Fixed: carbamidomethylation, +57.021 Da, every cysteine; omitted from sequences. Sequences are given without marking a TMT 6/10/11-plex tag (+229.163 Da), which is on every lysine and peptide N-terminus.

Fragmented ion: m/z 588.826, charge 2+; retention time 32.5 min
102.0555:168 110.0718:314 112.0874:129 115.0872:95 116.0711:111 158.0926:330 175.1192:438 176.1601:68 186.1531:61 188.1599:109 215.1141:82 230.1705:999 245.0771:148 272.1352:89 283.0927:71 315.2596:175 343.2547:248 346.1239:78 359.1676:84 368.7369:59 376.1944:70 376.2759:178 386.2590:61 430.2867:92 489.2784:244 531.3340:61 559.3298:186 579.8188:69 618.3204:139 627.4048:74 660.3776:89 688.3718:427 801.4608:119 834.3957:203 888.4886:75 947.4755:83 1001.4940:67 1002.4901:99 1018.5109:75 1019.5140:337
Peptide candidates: {"LSEELSGGR": 0.99}
Chemical formula: C46[13C]4H86N13[15N]O18; Intensity explained: 70%; Bond coverage: 7 of 8; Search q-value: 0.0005; From protein: Actin-related protein 3 (Actr3, Q99JY9); Location: 349-357; Protein's organism: Mus musculus; Order taken from the database: none
Matched peaks:
- 102.06: imm. E
- 112.09: imm. R-NH3
- 158.09: y1-NH3
- 175.12: y1
- 215.11: y2-NH3
- 230.17: whole tag
- 272.14: y3-NH3
- 315.26: a1
- 343.25: b1
- 346.12: internal SEE
- 359.17: y4-NH3
- 376.19: y4
- 430.29: b2
- 489.28: y5
- 531.33: a3
- 559.33: b3
- 579.82: precursor-H2O(2+)
- 618.32: y6
- 660.38: a4
- 688.37: b4
- 801.46: b5
- 834.40: y8
- 888.49: b6

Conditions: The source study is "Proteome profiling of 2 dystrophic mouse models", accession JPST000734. The specimen is from Mus musculus. Conditions of this sample: strain: C57BL/6 background; material: tibialis anterior muscle; health: mixed: healthy and Duchenne muscular dystrophy models; multiplexed genotypes: wild type, mdx, mdx52 (3 mice each); fraction: IEF fraction 45. For digestion, trypsin was used. Instrument: Q Exactive; fragmentation: HCD.